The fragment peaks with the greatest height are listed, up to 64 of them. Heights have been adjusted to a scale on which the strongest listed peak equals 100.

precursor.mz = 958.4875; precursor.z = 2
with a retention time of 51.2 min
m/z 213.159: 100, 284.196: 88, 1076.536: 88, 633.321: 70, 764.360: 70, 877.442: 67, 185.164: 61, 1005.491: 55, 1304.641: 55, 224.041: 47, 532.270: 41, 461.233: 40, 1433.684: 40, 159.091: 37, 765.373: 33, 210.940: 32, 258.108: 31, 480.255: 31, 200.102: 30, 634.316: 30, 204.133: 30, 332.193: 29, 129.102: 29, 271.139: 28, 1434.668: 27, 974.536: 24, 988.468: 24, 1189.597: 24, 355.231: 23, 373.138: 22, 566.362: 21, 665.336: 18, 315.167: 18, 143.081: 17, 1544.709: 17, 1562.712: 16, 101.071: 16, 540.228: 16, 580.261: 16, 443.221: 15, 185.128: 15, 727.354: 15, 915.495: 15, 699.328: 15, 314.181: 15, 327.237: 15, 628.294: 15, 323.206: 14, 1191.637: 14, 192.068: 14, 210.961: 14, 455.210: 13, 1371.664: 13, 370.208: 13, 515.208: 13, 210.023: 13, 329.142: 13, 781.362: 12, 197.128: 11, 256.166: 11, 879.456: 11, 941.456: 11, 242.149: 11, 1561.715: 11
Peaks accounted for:
immonium Q 101.071
y1-H2O 129.102
int AA 143.081
int LA 185.128
a2 185.164
int AQ 200.102
y2 204.133
b2 213.159
int QL 242.149
int LAA 256.166
int QE 258.108
int AAQ 271.139
b3 284.196
y3-H2O 314.181
y3-NH3 315.167
a4 327.237
int AQE 329.142
y3 332.193
b4 355.231
y4-H2O 443.221
y4 461.233
y5 532.270
y6 633.321
b7 727.354
y7 764.360
y8 877.442
y9-NH3 988.468
y9 1005.491
y10 1076.536
y12 1304.641
y13 1433.684
y14-NH3 1544.709
Best match: VLAAQEDLAQLMTAEQGK (0.90)
Elemental formula: C81H138N22O29S | Precursor mass error: -6.1 ppm | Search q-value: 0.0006 | Observed mass: 1914.960 Da | Order not fixed by the main ion series: V1-L2, G17-K18

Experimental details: Proteins were subjected to digestion with trypsin. Mass spectrometer used: Q Exactive HF.